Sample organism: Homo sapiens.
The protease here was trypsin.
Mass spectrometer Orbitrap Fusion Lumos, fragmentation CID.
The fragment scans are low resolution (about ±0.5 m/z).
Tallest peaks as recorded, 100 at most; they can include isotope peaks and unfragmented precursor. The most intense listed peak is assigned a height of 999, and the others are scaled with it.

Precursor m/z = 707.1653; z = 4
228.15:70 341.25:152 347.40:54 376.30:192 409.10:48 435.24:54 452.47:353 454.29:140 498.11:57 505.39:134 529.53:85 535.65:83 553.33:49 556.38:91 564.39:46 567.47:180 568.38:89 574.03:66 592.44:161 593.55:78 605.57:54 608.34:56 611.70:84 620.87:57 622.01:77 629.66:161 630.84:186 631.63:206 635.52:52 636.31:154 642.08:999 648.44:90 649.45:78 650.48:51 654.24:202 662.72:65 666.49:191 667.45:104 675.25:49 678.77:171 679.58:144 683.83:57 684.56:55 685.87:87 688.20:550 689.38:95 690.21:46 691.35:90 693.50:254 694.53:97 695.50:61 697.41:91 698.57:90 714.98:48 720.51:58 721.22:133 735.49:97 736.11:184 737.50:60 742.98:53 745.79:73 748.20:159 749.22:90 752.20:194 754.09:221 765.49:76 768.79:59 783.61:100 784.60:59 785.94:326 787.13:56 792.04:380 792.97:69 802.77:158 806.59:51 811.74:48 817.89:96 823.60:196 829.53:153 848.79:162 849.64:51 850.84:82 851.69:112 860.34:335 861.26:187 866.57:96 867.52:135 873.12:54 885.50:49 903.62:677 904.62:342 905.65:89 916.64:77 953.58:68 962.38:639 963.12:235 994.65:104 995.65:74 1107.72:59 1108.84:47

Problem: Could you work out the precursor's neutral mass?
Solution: Computed: 2824.632 Da. Method: (m/z − 1.00728) × 4.

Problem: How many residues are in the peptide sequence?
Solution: Length: 22 residues.

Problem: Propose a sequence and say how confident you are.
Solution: LNIIIVAEGAIDTQNK(tmt)PITSEK(tmt)
Conf.: very high, 99%

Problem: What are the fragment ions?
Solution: 903.62 y_6, 962.38 b_16^2, 688.20 y_8^2, 452.47 y_6^2, 904.62 y_6 iso1, 860.34 y_11^2, 693.50 y_4, 752.20 y_9^2, 376.30 y_1, 666.49 b_6, 567.47 b_5, 592.44 y_3, 802.77 y_10^2, 829.53 y_19^3, 341.25 b_3, 454.29 b_4, 505.39 y_2, 667.45 b_6 iso1, 994.65 b_10, 783.61 b_15^2, 694.53 y_4 iso1, 866.57 b_8, 568.38 b_5 iso1, 593.55 y_3 iso1, 916.64 y_12^2, 995.65 b_10 iso1, 228.15 b_2, 737.50 b_7, 1107.72 b_11, 720.51 b_7-17, 806.59 y_5, 1108.84 b_11 iso1

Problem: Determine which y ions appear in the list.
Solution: y1, y2, y3, y4, y5, y6, y8, y9, y10, y11, y12 and y19.

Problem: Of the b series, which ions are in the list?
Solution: b2, b3, b4, b5, b6, b7, b8, b10, b11, b15 and b16.

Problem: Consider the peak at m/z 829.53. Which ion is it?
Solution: m/z 829.53 = y_19^3; the last 19 residues (IIVAEGAIDTQNKPITSEK), charge 3+.